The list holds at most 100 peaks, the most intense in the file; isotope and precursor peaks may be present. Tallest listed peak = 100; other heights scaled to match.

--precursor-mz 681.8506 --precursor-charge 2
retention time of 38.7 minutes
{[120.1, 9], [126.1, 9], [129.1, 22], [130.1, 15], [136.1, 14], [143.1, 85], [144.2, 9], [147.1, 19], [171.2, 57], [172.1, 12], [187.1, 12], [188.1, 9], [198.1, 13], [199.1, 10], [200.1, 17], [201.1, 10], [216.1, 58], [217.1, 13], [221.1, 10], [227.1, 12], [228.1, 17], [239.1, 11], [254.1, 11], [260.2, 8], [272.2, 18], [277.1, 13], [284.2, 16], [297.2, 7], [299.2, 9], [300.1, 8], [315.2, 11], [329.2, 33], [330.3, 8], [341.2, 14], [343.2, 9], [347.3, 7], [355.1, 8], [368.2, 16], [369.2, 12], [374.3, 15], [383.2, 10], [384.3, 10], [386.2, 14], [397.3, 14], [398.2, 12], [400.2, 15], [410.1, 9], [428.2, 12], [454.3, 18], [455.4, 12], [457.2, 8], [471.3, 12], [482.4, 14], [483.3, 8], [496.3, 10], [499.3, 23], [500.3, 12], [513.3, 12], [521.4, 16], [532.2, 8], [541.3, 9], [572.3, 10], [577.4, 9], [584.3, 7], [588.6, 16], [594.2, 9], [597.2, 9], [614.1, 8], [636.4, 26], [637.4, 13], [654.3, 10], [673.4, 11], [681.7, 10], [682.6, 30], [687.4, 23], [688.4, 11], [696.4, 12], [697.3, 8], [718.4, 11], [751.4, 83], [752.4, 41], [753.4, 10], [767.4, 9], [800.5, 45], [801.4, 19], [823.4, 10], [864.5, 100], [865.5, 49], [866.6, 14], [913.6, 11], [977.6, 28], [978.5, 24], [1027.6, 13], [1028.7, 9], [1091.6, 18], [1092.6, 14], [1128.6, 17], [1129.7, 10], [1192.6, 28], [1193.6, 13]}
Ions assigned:
m/z 147.1: y1 +K
m/z 260.2: y2 +I
m/z 374.3: y3 +N
m/z 521.4: y4 +M(ox)
m/z 636.4: y5 +D
m/z 751.4: y6 +D
m/z 864.5: y7 +L
m/z 977.6: y8 +L
m/z 1091.6: y9 +N
m/z 1192.6: y10 +T
m/z 171.2: b2 +AV
m/z 272.2: b3 +T
m/z 386.2: b4 +N
m/z 499.3: b5 +L
m/z 129.1: y1-H2O
m/z 254.1: b3-H2O
m/z 368.2: b4-H2O
m/z 482.4: b5-NH3
m/z 143.1: a2
m/z 584.3: a6
m/z 637.4: y5 13C
m/z 752.4: y6 13C
m/z 865.5: y7 13C
m/z 1092.6: y9 13C
m/z 1193.6: y10 13C
Call: AVTNLLDDM(ox)NIK (prob. 99%)
PTMs: oxidation on M9; Elemental formula: C57H99N15O21S; Matched intensity: 43%; Protein: Aldehyde-alcohol dehydrogenase (Ccel_3198, B8I0G2); Position in protein: 502-513; Measured neutral mass: 1361.687 Da

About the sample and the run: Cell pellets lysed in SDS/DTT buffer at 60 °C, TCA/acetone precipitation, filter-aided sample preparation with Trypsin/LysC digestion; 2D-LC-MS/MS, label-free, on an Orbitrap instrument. Experimental condition: organism: Ruminiclostridium cellulolyticum + Desulfovibrio vulgaris + Methanospirillum hungatei + Methanosaeta concilii; strain: H10 + Hildenborough + JF-1 + GP6; material: cells (quad-culture cell pellet); medium: modified VM medium with 10 g/L cellulose. Cleaved with trypsin. The instrument in this experiment was LTQ Orbitrap Elite; ions were fragmented by HCD. MS2 resolution: low (0.5 m/z tolerance).